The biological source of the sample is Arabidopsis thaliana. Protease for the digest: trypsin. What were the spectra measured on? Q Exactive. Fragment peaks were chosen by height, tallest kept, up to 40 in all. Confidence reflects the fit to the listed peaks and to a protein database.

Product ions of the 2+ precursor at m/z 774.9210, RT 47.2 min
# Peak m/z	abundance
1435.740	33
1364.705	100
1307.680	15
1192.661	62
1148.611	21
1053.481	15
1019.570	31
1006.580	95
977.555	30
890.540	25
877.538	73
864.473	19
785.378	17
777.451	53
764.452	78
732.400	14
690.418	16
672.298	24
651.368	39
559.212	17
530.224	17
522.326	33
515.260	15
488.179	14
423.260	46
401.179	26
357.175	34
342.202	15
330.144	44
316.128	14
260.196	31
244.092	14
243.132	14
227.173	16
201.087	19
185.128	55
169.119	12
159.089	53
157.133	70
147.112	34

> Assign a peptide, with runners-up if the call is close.
LAGDWEILEVYLK
Reliability: 0.99

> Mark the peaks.
147.112 -> y1; 157.133 -> a2; 159.089 -> W immonium; 185.128 -> b2; 227.173 -> int(IL); 243.132 -> int(EI); 244.092 -> int(AGD); 260.196 -> y2; 316.128 -> int(WE); 342.202 -> int(LEV); 357.175 -> b4; 423.260 -> y3; 488.179 -> int(GDWE); 522.326 -> y4; 651.368 -> y5; 672.298 -> b6; 764.452 -> y6; 785.378 -> b7; 877.538 -> y7; 1006.580 -> y8; 1192.661 -> y9; 1307.680 -> y10; 1364.705 -> y11; 1435.740 -> y12

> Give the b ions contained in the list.
b2, b4, b6 and b7.

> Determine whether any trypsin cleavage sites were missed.
There are none.

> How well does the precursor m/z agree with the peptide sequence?
Taking 774.9190 as the calculated m/z, the error equals +2.5 ppm.